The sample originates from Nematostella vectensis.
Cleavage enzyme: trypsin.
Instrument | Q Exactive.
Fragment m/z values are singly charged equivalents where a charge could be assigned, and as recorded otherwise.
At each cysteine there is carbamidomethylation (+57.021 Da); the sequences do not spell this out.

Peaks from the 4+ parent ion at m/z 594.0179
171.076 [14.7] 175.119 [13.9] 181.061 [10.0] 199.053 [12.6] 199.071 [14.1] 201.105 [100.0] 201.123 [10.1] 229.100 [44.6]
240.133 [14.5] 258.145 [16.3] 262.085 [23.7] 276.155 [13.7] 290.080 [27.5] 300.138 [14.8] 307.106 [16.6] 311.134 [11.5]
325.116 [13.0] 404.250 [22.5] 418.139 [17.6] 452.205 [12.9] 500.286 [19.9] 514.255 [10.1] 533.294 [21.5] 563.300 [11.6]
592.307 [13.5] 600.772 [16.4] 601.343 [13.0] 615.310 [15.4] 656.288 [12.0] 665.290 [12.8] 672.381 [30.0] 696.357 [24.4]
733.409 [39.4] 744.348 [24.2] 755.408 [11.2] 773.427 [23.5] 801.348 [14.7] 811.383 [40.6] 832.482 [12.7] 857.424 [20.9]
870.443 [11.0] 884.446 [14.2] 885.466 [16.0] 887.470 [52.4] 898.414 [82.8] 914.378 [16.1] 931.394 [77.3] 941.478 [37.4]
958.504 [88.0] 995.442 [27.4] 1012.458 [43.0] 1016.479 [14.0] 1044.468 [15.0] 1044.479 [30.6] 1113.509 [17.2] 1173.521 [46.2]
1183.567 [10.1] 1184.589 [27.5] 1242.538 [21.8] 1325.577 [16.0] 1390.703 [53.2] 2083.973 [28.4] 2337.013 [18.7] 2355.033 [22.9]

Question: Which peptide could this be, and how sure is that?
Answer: {"CEQIRDELESTNSDYEKEK": "99%"}

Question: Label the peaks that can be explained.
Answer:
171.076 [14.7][?] 175.119 [13.9][?] 181.061 [10.0][?] 199.053 [12.6][?] 199.071 [14.1][?] 201.105 [100.0][?] 201.123 [10.1][?] 229.100 [44.6][?]
240.133 [14.5][?] 258.145 [16.3][y2-H2O] 262.085 [23.7][a2] 276.155 [13.7][y2] 290.080 [27.5][b2] 300.138 [14.8][?] 307.106 [16.6][?] 311.134 [11.5][?]
325.116 [13.0][?] 404.250 [22.5][y3] 418.139 [17.6][b3] 452.205 [12.9][?] 500.286 [19.9][?] 514.255 [10.1][?] 533.294 [21.5][y4] 563.300 [11.6][?]
592.307 [13.5][?] 600.772 [16.4][y10++] 601.343 [13.0][?] 615.310 [15.4][?] 656.288 [12.0][y11-H2O++] 665.290 [12.8][y11++] 672.381 [30.0][?] 696.357 [24.4][y5]
733.409 [39.4][?] 744.348 [24.2][?] 755.408 [11.2][?] 773.427 [23.5][?] 801.348 [14.7][?] 811.383 [40.6][y6] 832.482 [12.7][?] 857.424 [20.9][?]
870.443 [11.0][?] 884.446 [14.2][?] 885.466 [16.0][?] 887.470 [52.4][?] 898.414 [82.8][y7] 914.378 [16.1][?] 931.394 [77.3][b7] 941.478 [37.4][?]
958.504 [88.0][?] 995.442 [27.4][?] 1012.458 [43.0][y8] 1016.479 [14.0][a8] 1044.468 [15.0][?] 1044.479 [30.6][b8] 1113.509 [17.2][y9] 1173.521 [46.2][b9]
1183.567 [10.1][?] 1184.589 [27.5][?] 1242.538 [21.8][b10-H2O] 1325.577 [16.0][?] 1390.703 [53.2][?] 2083.973 [28.4][y17] 2337.013 [18.7][?] 2355.033 [22.9][?]